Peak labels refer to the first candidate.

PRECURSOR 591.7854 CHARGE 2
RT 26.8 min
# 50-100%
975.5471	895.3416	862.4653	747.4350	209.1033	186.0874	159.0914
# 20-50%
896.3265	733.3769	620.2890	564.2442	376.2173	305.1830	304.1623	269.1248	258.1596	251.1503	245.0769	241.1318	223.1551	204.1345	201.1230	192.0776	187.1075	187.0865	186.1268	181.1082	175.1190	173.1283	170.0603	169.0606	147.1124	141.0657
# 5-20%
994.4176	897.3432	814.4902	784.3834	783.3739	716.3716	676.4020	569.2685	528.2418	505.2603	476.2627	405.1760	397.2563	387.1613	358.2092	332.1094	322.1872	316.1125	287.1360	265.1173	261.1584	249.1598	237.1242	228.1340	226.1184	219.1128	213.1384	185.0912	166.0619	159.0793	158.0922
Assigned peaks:
y1: 147.1124
y2: 204.1345
y3: 305.1830
y4: 376.2173
y5: 505.2603
y6: 620.2890
y7: 733.3769
b2: 186.0874
b3: 287.1360
y2-NH3: 187.1075
y4-H2O: 358.2092
b2-NH3: 169.0606
b3-H2O: 269.1248
a2: 158.0922
int DEA: 316.1125
Peptide call: ANTYLDEATGK
Reliability: high, 99%
Modified residues: none; Molecular formula: C50H79N13O20; Monoisotopic mass: 1181.5564 Da; Precursor mass error: -0.2 ppm; Explained intensity: 24%; Bond coverage: 9 of 10; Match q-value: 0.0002; Taxon: Madurella mycetomatis; Neutral mass: 1181.556 Da; Peptide ends: one end was not made by the enzyme; Order not fixed by the main ion series: A1-N2

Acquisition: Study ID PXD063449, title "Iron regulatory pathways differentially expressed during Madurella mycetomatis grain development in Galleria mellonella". The origin of the sample is Madurella mycetomatis. Madurella mycetomatis grain formation was studied in a Galleria mellonella larval infection model by transcriptomics. Experimental condition: strain: MM55; material: mycelia; treatment: iron limitation; time: 7 days; medium: iron-deplete yeast nitrogen base with glucose and glutamine, pH 6.5; extract: SDS lysate, FASP tryptic digest. Enzyme used for proteolysis: trypsin. Fragmentation by HCD; spectra measured on Q Exactive.